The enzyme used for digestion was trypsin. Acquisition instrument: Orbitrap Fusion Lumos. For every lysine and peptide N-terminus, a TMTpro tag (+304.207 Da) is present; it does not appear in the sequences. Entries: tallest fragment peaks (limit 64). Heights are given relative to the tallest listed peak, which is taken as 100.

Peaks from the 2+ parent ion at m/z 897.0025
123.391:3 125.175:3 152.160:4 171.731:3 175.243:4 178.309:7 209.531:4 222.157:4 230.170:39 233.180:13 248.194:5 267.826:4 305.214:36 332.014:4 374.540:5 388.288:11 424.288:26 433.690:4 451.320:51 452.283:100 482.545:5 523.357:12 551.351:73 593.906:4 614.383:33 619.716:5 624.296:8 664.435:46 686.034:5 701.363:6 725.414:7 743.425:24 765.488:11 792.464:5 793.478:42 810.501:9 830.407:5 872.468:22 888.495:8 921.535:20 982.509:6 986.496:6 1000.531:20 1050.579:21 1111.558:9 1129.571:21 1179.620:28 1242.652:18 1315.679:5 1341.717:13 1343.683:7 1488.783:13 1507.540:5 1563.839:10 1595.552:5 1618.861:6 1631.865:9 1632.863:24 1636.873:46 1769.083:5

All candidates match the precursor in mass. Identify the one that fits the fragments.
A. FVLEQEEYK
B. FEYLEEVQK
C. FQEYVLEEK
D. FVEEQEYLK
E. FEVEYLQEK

Which one? A, FVLEQEEYK. b and y ions matched to peaks: 15 for A, 4 for B, 3 for C, 5 for D and 3 for E.

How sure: very high
Interpreted peaks: b1+ = 452.28, b2+ = 551.35, y1+ = 451.32, b3+ = 664.44, b4+ = 793.48, intact tag = 305.21, y2+ = 614.38, b7+ = 1179.62, a1+ = 424.29, y3+ = 743.43, y4+ = 872.47, b6+ = 1050.58, y6+ = 1129.57, b5+ = 921.54, y5+ = 1000.53, y7+ = 1242.65, y8+ = 1341.72, a2+ = 523.36, a4+ = 765.49, y6-H2O+ = 1111.56, precursor-NH3++ = 888.50, y3-H2O+ = 725.41, y5-H2O+ = 982.51